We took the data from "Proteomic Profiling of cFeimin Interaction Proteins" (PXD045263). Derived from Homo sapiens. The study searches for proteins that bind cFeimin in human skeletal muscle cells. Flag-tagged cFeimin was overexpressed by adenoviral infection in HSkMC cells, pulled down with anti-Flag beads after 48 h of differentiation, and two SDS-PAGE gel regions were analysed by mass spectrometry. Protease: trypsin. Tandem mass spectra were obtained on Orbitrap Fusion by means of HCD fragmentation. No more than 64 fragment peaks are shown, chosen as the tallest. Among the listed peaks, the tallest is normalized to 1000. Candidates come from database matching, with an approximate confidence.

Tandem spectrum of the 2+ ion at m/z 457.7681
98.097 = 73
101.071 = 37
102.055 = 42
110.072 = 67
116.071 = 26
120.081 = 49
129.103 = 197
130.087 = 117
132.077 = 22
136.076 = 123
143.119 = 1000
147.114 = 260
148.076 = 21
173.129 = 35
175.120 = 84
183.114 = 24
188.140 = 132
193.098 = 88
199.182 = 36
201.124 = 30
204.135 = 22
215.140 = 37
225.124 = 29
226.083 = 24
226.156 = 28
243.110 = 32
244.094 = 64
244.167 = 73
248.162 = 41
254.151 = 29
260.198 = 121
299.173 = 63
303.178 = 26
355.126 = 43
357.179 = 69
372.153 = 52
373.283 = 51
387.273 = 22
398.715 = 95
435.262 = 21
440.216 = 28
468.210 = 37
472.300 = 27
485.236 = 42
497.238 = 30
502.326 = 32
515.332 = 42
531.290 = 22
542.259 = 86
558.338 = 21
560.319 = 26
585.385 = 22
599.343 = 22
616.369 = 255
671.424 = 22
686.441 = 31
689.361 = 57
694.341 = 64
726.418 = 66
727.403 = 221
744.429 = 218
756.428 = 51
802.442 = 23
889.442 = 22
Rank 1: [+57.0215]-LQNEILK
Confidence: 90%
Theoretical neutral mass: 913.5233 Da
Precursor mass error: -1.8 ppm
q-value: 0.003
Protein's organism: Homo sapiens
Precursor neutral mass: 913.522 Da
Peak annotations: a1 at 143.119, y1 at 147.114, y5 at 616.369, y6-NH3 at 727.403, y6 at 744.429, y1-H2O at 129.103, y2 at 260.198, y1-NH3 at 130.087, b4 at 542.259, int(NEI) at 357.179, y6-H2O at 726.418, int(NE) at 244.094, b2 at 299.173, int(QNE) at 372.153, y3 at 373.283, int(QNEI) at 485.236, imm E at 102.055, imm Q at 101.071, int(QN) at 243.110, y4 at 502.326, int(NE-H2O) at 226.083, y5-NH3 at 599.343